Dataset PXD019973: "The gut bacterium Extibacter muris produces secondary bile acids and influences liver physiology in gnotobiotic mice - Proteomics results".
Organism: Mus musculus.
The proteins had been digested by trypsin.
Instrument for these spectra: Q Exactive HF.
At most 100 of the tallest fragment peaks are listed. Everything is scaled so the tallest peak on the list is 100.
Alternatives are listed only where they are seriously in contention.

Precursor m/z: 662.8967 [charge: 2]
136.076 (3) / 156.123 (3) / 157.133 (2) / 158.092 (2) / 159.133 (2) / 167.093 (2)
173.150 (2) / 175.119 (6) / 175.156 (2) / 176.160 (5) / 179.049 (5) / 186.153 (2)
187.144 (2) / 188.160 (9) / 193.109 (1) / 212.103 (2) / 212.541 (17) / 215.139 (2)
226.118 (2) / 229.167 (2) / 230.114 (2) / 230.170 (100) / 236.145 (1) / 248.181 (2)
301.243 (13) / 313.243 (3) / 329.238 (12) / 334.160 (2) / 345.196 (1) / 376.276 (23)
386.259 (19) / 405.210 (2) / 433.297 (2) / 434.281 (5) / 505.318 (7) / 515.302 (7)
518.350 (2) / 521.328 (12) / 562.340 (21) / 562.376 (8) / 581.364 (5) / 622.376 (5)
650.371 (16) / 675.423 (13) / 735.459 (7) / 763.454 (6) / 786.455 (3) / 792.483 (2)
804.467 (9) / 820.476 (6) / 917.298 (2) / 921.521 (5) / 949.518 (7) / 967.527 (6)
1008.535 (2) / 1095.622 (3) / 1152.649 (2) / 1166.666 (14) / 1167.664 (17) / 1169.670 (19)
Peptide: YK(+229.16)ELGEK(+229.16) [almost certain, 99%]
Mods: a TMT 6/10/11-plex tag on K2 and a TMT 6/10/11-plex tag on K7 | Chemical formula: C55[13C]8H103N11[15N]2O17 | Calculated mass: 1323.7804 Da | Explained intensity: 54% | Backbone bonds with an ion: 6 of 6 | From protein: Protein disulfide-isomerase A3 (Pdia3, P27773) | Position in protein: 416-422 | Taxon: Mus musculus | Measured neutral mass: 1323.779 Da
What each peak is:
mz,ion
136.076,immonium Y
230.170,tag ion
376.276,y(1)
505.318,y(2)
521.328,b(2)
562.340,y(3)
581.364,y(6) 2+
622.376,a(3)
650.371,b(3)
675.423,y(4)
735.459,a(4)
763.454,b(4)
786.455,y(5)-H2O
792.483,a(5)
804.467,y(5)
820.476,b(5)
921.521,a(6)
949.518,b(6)